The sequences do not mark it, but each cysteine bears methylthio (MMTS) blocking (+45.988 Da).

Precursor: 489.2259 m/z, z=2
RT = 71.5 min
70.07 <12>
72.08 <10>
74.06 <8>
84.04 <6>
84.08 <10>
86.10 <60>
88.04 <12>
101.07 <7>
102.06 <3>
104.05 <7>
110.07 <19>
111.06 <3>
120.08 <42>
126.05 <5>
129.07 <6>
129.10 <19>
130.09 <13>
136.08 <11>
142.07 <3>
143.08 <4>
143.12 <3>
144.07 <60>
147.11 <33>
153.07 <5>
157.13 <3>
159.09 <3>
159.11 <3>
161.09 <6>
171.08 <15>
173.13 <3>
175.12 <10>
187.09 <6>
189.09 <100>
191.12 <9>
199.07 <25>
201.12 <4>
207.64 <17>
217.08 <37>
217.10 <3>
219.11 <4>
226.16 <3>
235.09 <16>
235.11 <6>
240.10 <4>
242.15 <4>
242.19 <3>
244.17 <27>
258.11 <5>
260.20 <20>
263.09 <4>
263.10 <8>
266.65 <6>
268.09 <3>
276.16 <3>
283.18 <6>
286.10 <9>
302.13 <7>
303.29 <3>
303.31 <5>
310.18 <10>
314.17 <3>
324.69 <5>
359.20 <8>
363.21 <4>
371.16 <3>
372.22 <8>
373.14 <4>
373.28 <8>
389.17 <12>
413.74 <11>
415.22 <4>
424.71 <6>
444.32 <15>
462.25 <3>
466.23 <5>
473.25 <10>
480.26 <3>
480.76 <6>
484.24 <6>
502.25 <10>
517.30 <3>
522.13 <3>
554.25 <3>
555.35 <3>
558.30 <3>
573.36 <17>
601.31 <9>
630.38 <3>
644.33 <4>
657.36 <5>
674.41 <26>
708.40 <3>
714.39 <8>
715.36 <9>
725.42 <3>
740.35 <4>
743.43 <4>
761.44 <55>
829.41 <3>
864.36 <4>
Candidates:
  LCADDAVPK (confident)
Formula: C40H68N10O14S2
Precursor error: +1.5 ppm
Share of listed intensity explained: 24%
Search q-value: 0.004
Species: Mus musculus
Observed mass: 976.437 Da
Ions assigned: y(1) at 147.11; y(2) at 244.17; y(4)++ at 207.64; y(6) at 644.33; y(7) at 715.36; y(8) at 864.36; b(2) at 263.09; y(1)-H2O at 129.10; y(1)-NH3 at 130.09; y(2)-H2O at 226.16; a(2) at 235.09; immonium P at 70.07; immonium V at 72.08; immonium K-NH3 at 84.08; immonium L/I at 86.10; immonium D at 88.04
Likely also present: FDLQNPSR, charge 2, m/z 488.75; its peaks: y(1) at 175.12; b(2) at 263.10; y(3) at 359.20; y(4) at 473.25; y(5) at 601.31; y(6) at 714.39; y(7) at 829.41

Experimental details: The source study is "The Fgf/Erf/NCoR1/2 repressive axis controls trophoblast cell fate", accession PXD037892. Sample: Mus musculus. Sample conditions: strain: TSGFP trophoblast stem cell line; material: trophoblast stem cells; genotype: Tbl1x-3xFlag overexpression; treatment: PD0325901; dose: 3 µM; extract: anti-FLAG co-immunoprecipitation of nuclear extract, on-bead digest; method: Q Exactive HF. Enzymatic digestion was performed using trypsin. The experiment used HCD for fragmentation.